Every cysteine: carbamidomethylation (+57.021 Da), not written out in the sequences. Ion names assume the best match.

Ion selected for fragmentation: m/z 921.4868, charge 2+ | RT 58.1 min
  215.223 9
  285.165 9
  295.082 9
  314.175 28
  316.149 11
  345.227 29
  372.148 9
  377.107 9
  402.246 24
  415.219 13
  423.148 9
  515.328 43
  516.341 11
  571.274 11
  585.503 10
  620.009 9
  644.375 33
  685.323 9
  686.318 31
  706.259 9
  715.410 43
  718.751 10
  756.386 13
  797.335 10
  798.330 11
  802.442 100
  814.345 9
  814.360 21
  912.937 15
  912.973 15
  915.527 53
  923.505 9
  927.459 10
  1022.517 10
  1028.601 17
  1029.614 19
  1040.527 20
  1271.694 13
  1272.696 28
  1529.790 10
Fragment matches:
ion	m/z
y3	345.227
y4	402.246
y5	515.328
y6	644.375
y7	715.410
y8	802.442
y9	915.527
y10	1028.601
y12	1271.694
b3	314.175
b5	571.274
b6	685.323
b7	814.360
b9	1040.527
y14-NH3++	756.386
b7-NH3	797.335
b9-H2O	1022.517
parent-NH3++	912.973
Candidate peptides:
* ALEEQNELLSAELGGLR 0.99
Modified residues: none | Chemical formula: C78H132N22O29 | Residues the ladder does not order: A1-E3, E4-Q5, G15-R17

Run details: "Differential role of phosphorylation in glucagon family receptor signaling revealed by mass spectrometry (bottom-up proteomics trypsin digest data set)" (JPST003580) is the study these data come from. The sample is from Homo sapiens. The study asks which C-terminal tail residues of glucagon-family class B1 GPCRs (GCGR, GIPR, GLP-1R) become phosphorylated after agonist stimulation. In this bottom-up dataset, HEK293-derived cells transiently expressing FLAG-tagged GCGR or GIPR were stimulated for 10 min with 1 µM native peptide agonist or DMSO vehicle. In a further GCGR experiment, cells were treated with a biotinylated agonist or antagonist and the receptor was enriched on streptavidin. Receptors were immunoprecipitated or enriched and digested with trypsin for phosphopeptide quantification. Digestion protease: trypsin.